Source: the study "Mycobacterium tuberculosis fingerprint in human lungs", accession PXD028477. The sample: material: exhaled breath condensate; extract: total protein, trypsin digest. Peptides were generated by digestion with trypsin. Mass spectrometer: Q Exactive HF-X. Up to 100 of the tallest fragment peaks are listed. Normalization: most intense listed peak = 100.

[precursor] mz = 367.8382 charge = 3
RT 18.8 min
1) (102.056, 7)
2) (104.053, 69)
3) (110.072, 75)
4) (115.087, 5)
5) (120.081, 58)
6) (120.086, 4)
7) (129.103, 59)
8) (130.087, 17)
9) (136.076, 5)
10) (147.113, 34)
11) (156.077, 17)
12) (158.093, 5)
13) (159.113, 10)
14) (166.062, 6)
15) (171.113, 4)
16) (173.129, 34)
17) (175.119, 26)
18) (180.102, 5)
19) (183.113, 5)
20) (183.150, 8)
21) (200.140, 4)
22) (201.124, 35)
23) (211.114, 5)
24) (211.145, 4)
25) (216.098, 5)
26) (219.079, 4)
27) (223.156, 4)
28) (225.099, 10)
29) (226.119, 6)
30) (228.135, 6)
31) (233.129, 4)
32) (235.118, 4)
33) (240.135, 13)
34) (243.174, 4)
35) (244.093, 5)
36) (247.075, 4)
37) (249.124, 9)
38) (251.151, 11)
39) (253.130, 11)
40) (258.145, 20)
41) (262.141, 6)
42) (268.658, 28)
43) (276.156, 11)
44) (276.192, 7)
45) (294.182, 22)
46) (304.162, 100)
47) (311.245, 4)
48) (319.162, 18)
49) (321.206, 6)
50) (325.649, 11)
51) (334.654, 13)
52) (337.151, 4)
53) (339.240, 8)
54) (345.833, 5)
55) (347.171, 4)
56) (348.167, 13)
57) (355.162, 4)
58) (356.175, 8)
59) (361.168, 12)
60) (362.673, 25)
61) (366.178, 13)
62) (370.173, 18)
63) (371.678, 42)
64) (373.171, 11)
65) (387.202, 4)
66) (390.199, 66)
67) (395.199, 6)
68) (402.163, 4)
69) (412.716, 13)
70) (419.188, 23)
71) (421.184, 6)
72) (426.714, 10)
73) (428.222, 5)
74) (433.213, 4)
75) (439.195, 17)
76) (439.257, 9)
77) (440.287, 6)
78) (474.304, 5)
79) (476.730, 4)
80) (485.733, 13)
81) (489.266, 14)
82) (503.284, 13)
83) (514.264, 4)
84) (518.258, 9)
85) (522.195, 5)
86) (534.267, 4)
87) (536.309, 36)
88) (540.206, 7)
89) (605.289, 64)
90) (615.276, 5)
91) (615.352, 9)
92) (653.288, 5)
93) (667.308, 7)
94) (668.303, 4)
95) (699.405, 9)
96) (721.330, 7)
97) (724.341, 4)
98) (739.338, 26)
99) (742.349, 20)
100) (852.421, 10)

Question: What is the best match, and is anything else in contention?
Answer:
#1 MDIHSVDER - high

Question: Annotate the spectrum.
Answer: 304.16 y2; 110.07 imm(H); 104.05 imm(M); 605.29 y5; 371.68 y6^2+; 175.12 y1; 362.67 y6-H2O^2+; 419.19 y3; 742.35 y6; 439.20 internal-HSVD; 485.73 y8^2+; 366.18 internal-DIH; 518.26 y4; 102.06 imm(E); 158.09 y1-NH3; 428.22 y7^2+; 724.34 y6-H2O; 476.73 y8-H2O^2+; 247.08 b2; 219.08 a2; 402.16 y3-NH3
Further peaks fit a co-eluting peptide: FEKPIVAGDK (3+, m/z 368.54): 147.11 y1; 262.14 y2; 319.16 y3; 390.20 y4; 489.27 y5; 615.35 b5; 699.41 y7